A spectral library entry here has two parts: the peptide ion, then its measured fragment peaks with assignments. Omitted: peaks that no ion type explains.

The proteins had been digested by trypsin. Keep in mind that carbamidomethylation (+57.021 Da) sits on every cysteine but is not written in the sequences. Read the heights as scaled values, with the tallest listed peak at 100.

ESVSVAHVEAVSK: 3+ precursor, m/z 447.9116
1) 308.1765|100 y6-17^2
2) 333.2195|30 y3
3) 385.1729|22 b4-18
4) 385.2180|67 y7^2
5) 404.2546|48 y4
6) 420.7390|82 y8^2
7) 513.7864|97 y10^2
8) 533.2848|73 y5
9) 632.3633|87 y6
10) 769.4146|77 y7
11) 840.4572|47 y8
Chance of being right: 99%

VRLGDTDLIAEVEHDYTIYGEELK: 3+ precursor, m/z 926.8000
1) 541.3122|100 b5
2) 575.3005|40 y5
3) 738.3553|40 y6
4) 757.3732|73 b7
5) 851.4460|24 y7
6) 870.4765|61 b8
7) 952.4857|22 y8
8) 964.4816|18 b17^2
9) 983.5585|41 b9
10) 1012.4884|18 b18-17^2
11) 1115.5787|42 y9
12) 1155.6339|22 a11
13) 1183.6132|36 b11
14) 1195.5875|28 b21^2
15) 1196.5629|45 y21-18^2
16) 1230.5713|24 y10
17) 1282.6866|28 b12
18) 1367.6405|37 y11
19) 1411.7366|36 b13
20) 1496.7144|50 y12
21) 1548.7845|25 b14
22) 1663.8389|45 b15
23) 1826.8755|25 b16
Chance of being right: 99%

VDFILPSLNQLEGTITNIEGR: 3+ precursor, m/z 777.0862
1) 175.1194|4 y1
2) 215.1024|14 b2
3) 232.1400|16 y2
4) 233.1651|6 int. FI-28
5) 243.1087|3 int. NQ
6) 261.1595|6 int. FI
7) 263.1025|6 int. DF
8) 298.1759|5 int. LPS
9) 356.1923|2 int. LNQ
10) 361.1841|18 y3
11) 362.1701|54 b3
12) 376.1876|27 int. DFI
13) 412.2196|13 int. PSLN
14) 447.2603|27 a4
15) 474.2699|4 y4
16) 475.2546|46 b4
17) 489.2714|17 int. DFIL
18) 540.2789|17 int. PSLNQ
19) 588.3168|27 y5
20) 653.3632|16 int. PSLNQL
21) 689.3575|88 y6
22) 802.4355|30 y7
23) 903.4915|13 y8
24) 919.4871|4 y17-17^2
25) 960.5100|100 y9
26) 1071.5488|10 y10-18
27) 1089.5516|82 y10
28) 1202.6407|33 y11
29) 1444.7330|6 y13
30) 1723.8882|35 y16-18
31) 1741.9000|34 y16
32) 1854.9896|7 y17
Chance of being right: 99%